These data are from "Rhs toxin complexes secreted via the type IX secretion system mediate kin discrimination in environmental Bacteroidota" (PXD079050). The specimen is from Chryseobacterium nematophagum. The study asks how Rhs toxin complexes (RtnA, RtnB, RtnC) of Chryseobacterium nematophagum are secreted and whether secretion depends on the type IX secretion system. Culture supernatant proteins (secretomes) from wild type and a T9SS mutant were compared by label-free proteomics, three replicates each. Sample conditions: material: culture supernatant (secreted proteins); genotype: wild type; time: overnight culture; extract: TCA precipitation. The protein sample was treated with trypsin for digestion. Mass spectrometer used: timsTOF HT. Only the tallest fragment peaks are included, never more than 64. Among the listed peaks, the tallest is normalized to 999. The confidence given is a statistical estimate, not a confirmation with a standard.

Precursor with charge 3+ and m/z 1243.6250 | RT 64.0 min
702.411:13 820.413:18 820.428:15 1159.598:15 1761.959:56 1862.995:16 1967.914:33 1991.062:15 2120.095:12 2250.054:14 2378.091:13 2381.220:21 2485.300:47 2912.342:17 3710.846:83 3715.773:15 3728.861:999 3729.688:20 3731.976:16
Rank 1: NSIVYSDRENAVNFEQTPGQQFEFLIQNSLLK, tentative; NSIIYSDRDNAVNFEQTPGQQFEFLIQNSLLK, tentative
More than one sequence is compatible with the scan.
Neutral mass: 3727.853 Da
Peaks accounted for for the first candidate:
702.411 13 y(6)+
820.413 18 n/a
820.428 15 n/a
1159.598 15 n/a
1761.959 56 y(15)+
1862.995 16 y(16)+
1967.914 33 b(17)+
1991.062 15 y(17)+
2120.095 12 y(18)+
2250.054 14 b(20)+
2378.091 13 b(21)+
2381.220 21 y(20)+
2485.300 47 n/a
2912.342 17 n/a
3710.846 83 n/a
3715.773 15 n/a
3728.861 999 precursor+
3729.688 20 n/a
3731.976 16 n/a